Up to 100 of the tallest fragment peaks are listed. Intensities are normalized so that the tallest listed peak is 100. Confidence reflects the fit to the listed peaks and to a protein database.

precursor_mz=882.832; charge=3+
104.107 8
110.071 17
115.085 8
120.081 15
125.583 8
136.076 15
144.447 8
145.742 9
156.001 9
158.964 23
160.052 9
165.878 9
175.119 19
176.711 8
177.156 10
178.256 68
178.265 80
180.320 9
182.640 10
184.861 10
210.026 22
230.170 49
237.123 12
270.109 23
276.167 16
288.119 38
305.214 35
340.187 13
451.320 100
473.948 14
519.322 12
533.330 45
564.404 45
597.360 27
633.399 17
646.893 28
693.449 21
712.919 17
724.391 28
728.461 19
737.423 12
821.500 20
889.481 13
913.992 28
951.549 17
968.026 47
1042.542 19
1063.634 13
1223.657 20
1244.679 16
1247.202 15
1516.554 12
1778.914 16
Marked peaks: [(451.320, "y1 +K[TMTpro]"), (564.404, "y2 +I"), (693.449, "y3 +E"), (821.500, "y4 +Q"), (1063.634, "y6 +IE"), (1223.657, "y7 +C[Carbamidomethyl]"), (533.330, "b4 2+"), (597.360, "b5 2+ +Q"), (646.893, "b6 2+ +V"), (305.214, "cleaved tag")]
ID: [TMTpro]-NVK[TMTpro]DQVMC[Carbamidomethyl]IEQEIK[TMTpro]
Assignment confidence: 99%
Molecular formula: C96[13C]21H199N23[15N]6O34S2; Calculated mass: 2645.4702 Da; Cleavages seen: 9 of 13; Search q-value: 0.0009; Taxon: Mus musculus; Precursor neutral mass: 2645.474 Da

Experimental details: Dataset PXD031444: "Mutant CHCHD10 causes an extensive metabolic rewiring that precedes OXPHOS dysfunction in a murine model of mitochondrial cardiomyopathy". Sample origin: Mus musculus. Sample details: material: heart. The digest was prepared with trypsin. The mass spectrometer used was Orbitrap Fusion Lumos, with HCD as the fragmentation method.